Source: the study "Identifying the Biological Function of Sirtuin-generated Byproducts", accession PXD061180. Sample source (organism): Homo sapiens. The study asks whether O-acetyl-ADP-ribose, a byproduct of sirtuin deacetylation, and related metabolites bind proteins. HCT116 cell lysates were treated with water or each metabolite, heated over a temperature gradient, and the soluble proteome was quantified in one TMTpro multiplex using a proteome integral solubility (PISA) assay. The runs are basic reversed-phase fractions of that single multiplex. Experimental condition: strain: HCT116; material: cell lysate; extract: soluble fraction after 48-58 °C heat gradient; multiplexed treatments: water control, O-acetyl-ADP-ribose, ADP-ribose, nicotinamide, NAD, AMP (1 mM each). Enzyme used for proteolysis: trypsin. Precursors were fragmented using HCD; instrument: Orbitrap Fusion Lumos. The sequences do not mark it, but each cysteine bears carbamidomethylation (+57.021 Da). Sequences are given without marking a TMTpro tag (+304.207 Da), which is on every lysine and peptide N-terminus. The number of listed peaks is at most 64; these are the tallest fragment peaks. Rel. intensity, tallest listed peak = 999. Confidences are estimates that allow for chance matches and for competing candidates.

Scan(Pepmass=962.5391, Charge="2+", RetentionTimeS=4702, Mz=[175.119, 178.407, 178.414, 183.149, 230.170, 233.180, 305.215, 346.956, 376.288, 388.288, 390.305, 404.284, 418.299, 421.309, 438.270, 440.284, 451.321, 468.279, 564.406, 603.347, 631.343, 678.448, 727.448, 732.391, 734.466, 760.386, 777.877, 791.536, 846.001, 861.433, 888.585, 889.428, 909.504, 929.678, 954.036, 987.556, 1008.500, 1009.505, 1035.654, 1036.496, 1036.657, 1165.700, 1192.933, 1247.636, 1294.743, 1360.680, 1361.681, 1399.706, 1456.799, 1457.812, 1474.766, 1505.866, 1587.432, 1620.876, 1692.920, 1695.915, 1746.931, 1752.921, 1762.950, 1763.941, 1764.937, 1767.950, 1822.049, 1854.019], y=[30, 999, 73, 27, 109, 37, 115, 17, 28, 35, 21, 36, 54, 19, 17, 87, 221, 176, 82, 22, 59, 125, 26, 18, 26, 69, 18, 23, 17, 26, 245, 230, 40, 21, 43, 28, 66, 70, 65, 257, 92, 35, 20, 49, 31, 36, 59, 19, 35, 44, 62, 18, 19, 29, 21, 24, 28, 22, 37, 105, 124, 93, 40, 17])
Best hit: YYEEFPINLK
Confidence: 0.99
PTMs: only the fixed ones | Elemental formula: C80[13C]14H140N14[15N]4O24 | Monoisotopic mass: 1923.0639 Da | Error: -0.1 ppm | Protein: N-acetylgalactosamine-6-sulfatase (GALNS, P34059)
Peaks accounted for:
* 451.321 = y1
* 564.406 = y2
* 678.448 = y3
* 791.536 = y4
* 888.585 = y5
* 1035.654 = y6
* 1456.799 = y9
* 468.279 = b1
* 631.343 = b2
* 760.386 = b3
* 889.428 = b4
* 1036.496 = b5
* 1360.680 = b8
* 440.284 = a1
* 603.347 = a2
* 732.391 = a3
* 861.433 = a4
* 1008.500 = a5
* 954.036 = precursor-17^2
* 438.270 = PINL internal
* 305.215 = whole tag
* 1009.505 = a5 isotope
* 1361.681 = b8 isotope
* 1457.812 = y9 isotope